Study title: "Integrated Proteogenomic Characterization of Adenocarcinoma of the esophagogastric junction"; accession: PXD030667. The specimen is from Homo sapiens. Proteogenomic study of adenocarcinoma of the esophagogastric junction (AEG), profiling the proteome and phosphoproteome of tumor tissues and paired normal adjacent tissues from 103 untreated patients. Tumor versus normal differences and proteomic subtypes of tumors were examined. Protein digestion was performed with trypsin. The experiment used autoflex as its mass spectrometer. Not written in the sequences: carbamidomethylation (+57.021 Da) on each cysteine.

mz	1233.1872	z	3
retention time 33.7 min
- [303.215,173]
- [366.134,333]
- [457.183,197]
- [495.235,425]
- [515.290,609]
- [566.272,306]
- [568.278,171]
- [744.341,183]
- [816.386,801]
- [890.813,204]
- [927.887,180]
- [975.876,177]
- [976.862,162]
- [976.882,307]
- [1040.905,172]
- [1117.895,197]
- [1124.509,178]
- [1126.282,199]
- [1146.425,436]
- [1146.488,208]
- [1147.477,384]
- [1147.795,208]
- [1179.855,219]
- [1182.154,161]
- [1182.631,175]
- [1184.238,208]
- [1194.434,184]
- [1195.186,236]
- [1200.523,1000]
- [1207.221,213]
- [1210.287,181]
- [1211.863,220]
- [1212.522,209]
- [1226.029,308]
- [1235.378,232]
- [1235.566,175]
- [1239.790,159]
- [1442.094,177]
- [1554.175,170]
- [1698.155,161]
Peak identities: 303.215 [y2]; 495.235 [b4]; 515.290 [y4]; 566.272 [b5]; 816.386 [y7]; 890.813 [y15 2+]; 1146.425 [y20 2+]; 1200.523 [parent-H3PO4 3+]; 1698.155 [b31 2+]
Best candidate: M[Oxidation]LPHAPGVQM[Oxidation]QAIPEDAVHEDS[Phospho]GDEDGEDPDKR
Certainty: 90%
Modifications: oxidation on M1, oxidation on M10 and phosphorylation on S22
Explained intensity: 39%
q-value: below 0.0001
Residues the ladder does not order: M1-H4, P6-I13, P14-V18, H19-D26, G27-D29, P30-D31, K32-R33